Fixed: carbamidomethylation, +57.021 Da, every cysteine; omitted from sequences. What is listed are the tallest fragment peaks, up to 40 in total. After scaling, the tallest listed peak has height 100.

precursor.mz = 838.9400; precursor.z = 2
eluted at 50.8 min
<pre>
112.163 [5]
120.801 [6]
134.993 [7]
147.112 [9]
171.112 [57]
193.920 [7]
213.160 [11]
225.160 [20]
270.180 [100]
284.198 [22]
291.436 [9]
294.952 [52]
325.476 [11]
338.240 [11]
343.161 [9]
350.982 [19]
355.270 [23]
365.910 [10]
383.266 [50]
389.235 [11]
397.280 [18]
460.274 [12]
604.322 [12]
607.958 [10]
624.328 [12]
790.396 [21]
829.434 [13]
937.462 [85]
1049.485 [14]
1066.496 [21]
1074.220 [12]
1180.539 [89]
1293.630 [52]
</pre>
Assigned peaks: 147.112 [y1]; 389.235 [y3]; 460.274 [y4]; 604.322 [y6]; 790.396 [y8]; 937.462 [y9]; 1066.496 [y10]; 1180.539 [y11]; 1293.630 [y12]; 171.112 [b2]; 270.180 [b3]; 383.266 [b4]; 1049.485 [y10-17]; 355.270 [a4]; 829.434 [prec-18^2+]; 213.160 [internal-VI]; 284.198 [internal-AVI]; 397.280 [internal-AVIL]
Leading candidate: VAVILNEFGEGSALEK via the M+1 peak (0.90)
PTMs: none; Share of listed intensity explained: 75%; Bonds covered: 11 of 15; Measured neutral mass: 1675.865 Da (M+1 peak); Residues whose order the peaks leave open: V1-A2, G9-E10, G11-S12, L14-E15

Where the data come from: In terms of species, the sample is from Homo sapiens. The protease used was trypsin. Precursors were fragmented using HCD.